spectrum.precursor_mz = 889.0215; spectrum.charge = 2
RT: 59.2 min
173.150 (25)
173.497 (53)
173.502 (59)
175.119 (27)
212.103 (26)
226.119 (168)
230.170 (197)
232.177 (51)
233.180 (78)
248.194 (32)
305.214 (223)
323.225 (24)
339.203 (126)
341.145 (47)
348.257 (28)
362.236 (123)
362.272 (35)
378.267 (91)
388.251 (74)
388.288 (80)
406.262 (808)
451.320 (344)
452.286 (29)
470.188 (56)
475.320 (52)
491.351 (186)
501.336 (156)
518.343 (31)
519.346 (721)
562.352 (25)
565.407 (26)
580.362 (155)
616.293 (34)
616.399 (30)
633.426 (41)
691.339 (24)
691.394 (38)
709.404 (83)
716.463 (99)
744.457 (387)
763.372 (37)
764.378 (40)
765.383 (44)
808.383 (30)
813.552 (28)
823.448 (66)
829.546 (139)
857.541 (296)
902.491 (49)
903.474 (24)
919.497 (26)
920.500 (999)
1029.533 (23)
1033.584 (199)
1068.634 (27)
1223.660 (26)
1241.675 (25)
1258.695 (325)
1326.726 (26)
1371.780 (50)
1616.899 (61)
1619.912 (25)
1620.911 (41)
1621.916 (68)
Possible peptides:
  (tmtpro)-TLPQLPNEEK(tmtpro): confident
Modifications: a TMTpro tag on the N-terminus and a TMTpro tag on K10 | Molecular formula: C67[13C]14H135N15[15N]4O24 | Monoisotopic mass: 1776.0278 Da | Mass error: +0.3 ppm | Explained intensity: 80% | Bond coverage: 9 of 9 | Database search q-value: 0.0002 | Precursor neutral mass: 1776.028 Da | Order not fixed by the main ion series: none
Matched peaks: {"y1": 451.320, "y2": 580.362, "y3": 709.404, "y4": 823.448, "y5": 920.500, "y6": 1033.584, "y8": 1258.695, "y9": 1371.780, "b1": 406.262, "b2": 519.346, "b3": 616.399, "b4": 744.457, "b5": 857.541, "b7": 1068.634, "b9": 1326.726, "y2-H2O": 562.352, "y3-H2O": 691.394, "y5-H2O": 902.491, "y5-NH3": 903.474, "y8-NH3": 1241.675, "b2-H2O": 501.336, "a1": 378.267, "a2": 491.351, "a4": 716.463, "a5": 829.546, "internal PN": 212.103, "internal PQ": 226.119, "internal LPQ": 339.203, "internal PNE": 341.145, "internal LPQL": 452.286, "internal PNEE": 470.188, "cleaved tag": 305.214}

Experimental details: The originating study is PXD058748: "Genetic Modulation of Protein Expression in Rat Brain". Origin (species): Rattus norvegicus. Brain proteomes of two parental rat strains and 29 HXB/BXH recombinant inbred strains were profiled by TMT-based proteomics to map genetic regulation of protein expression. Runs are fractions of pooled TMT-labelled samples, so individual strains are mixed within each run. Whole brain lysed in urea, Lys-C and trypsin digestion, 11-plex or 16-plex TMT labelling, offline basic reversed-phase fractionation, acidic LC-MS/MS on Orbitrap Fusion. Recorded for this sample: material: whole brain. Digested with trypsin. The mass spectrometer used was Orbitrap Fusion, with HCD as the fragmentation method.